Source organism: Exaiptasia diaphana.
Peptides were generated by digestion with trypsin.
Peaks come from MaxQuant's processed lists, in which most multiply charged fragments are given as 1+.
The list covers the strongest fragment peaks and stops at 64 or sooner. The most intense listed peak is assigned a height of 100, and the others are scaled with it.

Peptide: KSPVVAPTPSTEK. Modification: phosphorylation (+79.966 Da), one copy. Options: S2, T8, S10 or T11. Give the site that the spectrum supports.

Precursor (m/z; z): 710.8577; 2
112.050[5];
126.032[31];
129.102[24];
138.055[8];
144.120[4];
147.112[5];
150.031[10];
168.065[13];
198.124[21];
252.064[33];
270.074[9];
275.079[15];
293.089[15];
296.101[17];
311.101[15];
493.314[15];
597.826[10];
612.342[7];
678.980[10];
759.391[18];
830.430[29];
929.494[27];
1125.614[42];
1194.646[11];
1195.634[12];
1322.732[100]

Evidence: y8 at 830.430, y9 at 929.494 and y11 at 1125.614. Fits S2. Does not fit T8. A fit to y8 at 830.430, y9 at 929.494 and y11 at 1125.614 is obtained with S2 and not with S10. A modification at S2 accounts for y8 at 830.430, y9 at 929.494 and y11 at 1125.614, whereas one at T11 does not. The site of modification is S2; the peptide is KS(+79.97)PVVAPTPSTEK.

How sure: 0.99
Peaks accounted for: y1-H2O 129.102; y1 147.112; b2-H3PO4 198.124; b2 296.101; b5-H3PO4 493.314; y12-H3PO4²⁺ 597.826; b7 759.391; y8 830.430; y9 929.494; y11 1125.614; y12-H3PO4 1194.646